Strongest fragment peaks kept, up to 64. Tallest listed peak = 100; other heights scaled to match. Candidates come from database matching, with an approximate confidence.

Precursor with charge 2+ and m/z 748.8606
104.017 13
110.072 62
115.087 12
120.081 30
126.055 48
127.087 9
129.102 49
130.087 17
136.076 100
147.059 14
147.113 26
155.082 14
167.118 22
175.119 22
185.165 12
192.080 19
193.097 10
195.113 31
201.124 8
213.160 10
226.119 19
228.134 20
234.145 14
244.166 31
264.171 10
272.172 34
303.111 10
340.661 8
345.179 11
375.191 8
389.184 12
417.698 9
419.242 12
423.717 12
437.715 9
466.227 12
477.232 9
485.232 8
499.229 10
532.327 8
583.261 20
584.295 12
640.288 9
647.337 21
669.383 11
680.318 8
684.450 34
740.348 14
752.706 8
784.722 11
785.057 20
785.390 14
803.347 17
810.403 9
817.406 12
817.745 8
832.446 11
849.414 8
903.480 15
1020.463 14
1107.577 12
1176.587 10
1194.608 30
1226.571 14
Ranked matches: {"C[Propionamide]QSGFAYHLFPR": 0.99}
Modifications: propionamide on C1 | Molecular formula: C69H97N19O17S | Calculated mass: 1495.7031 Da | Mass error: +2.4 ppm | Matched intensity: 35% | Cleavages seen: 9 of 11 | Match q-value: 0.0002 | Protein's organism: Homo sapiens | Precursor neutral mass: 1495.707 Da | Residues the ladder does not order: C1-Q2, G4-F5
Fragment annotation:
m/z 175.119: y1+
m/z 272.172: y2+
m/z 419.242: y3+
m/z 532.327: y4+
m/z 669.383: y5+
m/z 832.446: y6+
m/z 903.480: y7+
m/z 1107.577: y9+
m/z 1194.608: y10+
m/z 303.111: b2+
m/z 1176.587: y10-H2O+
m/z 147.059: a1+
m/z 740.348: parent-NH3++
m/z 110.072: imm(H)
m/z 120.081: imm(F)
m/z 136.076: imm(Y)

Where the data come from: Sample from Homo sapiens. The sample: material: anti-Flag immunoprecipitate from whole-cell lysate; extract: Flag affinity pull-down, SDS-PAGE gel bands. enzyme=trypsin. Peptides were fragmented with HCD and the spectra were recorded on Q Exactive HF.